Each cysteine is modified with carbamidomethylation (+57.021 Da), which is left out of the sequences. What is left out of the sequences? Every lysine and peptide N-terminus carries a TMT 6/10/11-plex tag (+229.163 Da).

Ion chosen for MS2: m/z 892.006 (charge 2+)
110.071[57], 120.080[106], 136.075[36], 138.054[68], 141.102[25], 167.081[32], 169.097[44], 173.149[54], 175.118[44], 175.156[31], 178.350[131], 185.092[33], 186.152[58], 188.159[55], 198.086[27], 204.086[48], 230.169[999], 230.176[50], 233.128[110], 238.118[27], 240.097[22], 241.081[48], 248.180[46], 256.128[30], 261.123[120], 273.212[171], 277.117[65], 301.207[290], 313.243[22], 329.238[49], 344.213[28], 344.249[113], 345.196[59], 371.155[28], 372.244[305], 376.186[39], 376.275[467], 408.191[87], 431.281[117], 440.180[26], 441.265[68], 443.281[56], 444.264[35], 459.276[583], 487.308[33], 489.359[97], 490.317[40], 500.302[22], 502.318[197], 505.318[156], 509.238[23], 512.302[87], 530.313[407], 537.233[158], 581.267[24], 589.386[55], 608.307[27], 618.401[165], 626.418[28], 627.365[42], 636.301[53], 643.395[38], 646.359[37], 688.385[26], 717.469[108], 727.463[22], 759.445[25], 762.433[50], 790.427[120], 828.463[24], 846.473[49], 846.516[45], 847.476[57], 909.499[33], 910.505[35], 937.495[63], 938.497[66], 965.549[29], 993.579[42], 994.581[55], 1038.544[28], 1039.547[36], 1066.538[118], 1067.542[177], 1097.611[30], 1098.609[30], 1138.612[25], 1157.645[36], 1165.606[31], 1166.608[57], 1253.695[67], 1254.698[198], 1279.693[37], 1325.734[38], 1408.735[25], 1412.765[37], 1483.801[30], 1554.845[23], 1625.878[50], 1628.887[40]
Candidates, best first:
* AASAPYFEVLEK: 99%
Modified residues: only the fixed ones
Chemical formula: C78[13C]8H133N15[15N]2O23
From protein: Gamma-tubulin complex component 2 (TUBGCP2, Q9BSJ2)
Position in protein: 382-393
Protein's organism: Homo sapiens
Observed mass: 1781.997 Da
Residues the ladder does not order: none
Interpreted peaks:
y1 376.275
y2 505.318
y3 618.401
y4 717.469
y5 846.516
y6 993.579
y8 1253.695
b1 301.207
b2 372.244
b3 459.276
b4 530.313
b5 627.365
b6 790.427
b7 937.495
b8 1066.538
b9 1165.606
y2-18 487.308
b3-18 441.265
b4-18 512.302
a1 273.212
a2 344.249
a3 431.281
a4 502.318
a6 762.433
a7 909.499
a8 1038.544
internal AP-28 141.102
internal AP 169.097
internal PY-28 233.128
internal SAP-18 238.118
internal SAP 256.128
internal PY 261.123
internal FE 277.117
internal FEV 376.186
internal PYF 408.191
internal YFE 440.180
internal PYFE 537.233
internal PYFEV 636.301
imm. F 120.080
imm. Y 136.075
intact tag 230.169
a7 M+1 910.505
b7 M+1 938.497
a8 M+1 1039.547

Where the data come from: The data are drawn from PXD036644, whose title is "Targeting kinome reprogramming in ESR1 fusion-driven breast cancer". The study's record names Homo sapiens and Mus musculus. Conditions of this sample: material: patient-derived xenograft tumor; clinical group: ER-positive breast cancer; fraction: 05. The protein sample was treated with trypsin for digestion. MS instrument: LTQ Orbitrap | fragmentation: HCD.